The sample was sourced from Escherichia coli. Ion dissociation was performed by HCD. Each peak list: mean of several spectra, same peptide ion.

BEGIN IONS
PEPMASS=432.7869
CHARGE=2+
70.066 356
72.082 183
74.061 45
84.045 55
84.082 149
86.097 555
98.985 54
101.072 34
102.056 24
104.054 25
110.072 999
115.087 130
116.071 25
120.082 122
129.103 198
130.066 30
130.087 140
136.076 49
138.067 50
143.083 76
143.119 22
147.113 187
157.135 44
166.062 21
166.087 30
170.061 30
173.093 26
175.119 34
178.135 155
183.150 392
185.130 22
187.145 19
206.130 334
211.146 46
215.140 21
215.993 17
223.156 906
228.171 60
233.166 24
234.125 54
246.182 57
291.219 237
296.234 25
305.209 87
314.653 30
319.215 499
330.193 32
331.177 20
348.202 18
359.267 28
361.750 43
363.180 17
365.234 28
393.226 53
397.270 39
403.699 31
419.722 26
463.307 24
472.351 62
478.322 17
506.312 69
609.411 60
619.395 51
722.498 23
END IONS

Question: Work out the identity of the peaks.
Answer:
147.113	y(1)
246.182	y(2)
359.267	y(3)
472.351	y(4)
609.411	y(5)
305.209	y(5)²⁺
722.498	y(6)
361.750	y(6)²⁺
397.270	y(7)²⁺
143.083	b(2)
393.226	b(4)
506.312	b(5)
619.395	b(6)
129.103	y(1)-H2O
130.087	y(1)-NH3
115.087	a(2)
228.171	a(3)
365.234	a(4)
478.322	a(5)
463.307	int(HILV)
72.082	V immonium
84.082	K-NH3 immonium
86.097	L/I immonium
110.072	H immonium

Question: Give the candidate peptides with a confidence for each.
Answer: AALHILVK
Probability correct: 99%

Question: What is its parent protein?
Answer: Peptidyl-prolyl cis-trans isomerase C (ppiC, P0A9L5), residues 6 to 13.

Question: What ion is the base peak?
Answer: The peak at m/z 110.072 is H immonium: the immonium ion of histidine.

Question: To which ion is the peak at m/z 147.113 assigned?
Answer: You are looking at y(1) at m/z 147.113, which corresponds to the last residue (K), charge 1+.

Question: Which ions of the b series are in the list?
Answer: b2, b4, b5 and b6.